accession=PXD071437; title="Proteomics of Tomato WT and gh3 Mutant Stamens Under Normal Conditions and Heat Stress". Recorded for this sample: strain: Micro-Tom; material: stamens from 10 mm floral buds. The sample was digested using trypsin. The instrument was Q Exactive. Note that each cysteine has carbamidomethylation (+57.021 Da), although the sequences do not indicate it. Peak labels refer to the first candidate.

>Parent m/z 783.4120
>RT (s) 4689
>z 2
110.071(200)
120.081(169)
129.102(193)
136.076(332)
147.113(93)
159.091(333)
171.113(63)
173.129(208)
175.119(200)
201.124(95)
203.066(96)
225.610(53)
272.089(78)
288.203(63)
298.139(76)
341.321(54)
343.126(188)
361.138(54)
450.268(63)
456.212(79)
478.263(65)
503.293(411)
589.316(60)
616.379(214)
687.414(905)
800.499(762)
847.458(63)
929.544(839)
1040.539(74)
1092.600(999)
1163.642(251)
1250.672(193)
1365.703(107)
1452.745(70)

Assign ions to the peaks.
y1 at 175.119, y2 at 288.203, y4 at 503.293, y5 at 616.379, y6 at 687.414, y7 at 800.499, y8 at 929.544, y9 at 1092.600, y10 at 1163.642, y11 at 1250.672, y12 at 1365.703, y13 at 1452.745, b2 at 201.124, b3-H2O at 298.139, b5-H2O at 456.212, a2 at 173.129, internal SD at 203.066, internal SDSA at 361.138, imm(Y) at 136.076

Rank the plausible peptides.
LSDSAYEIALSQIR, secure, 99%

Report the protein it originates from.
ATP-dependent zinc metalloprotease FTSH, chloroplastic (A0A3Q7HG48), residues 940 to 953.

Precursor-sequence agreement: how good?
Theoretical m/z 783.4121; mass error -0.2 ppm.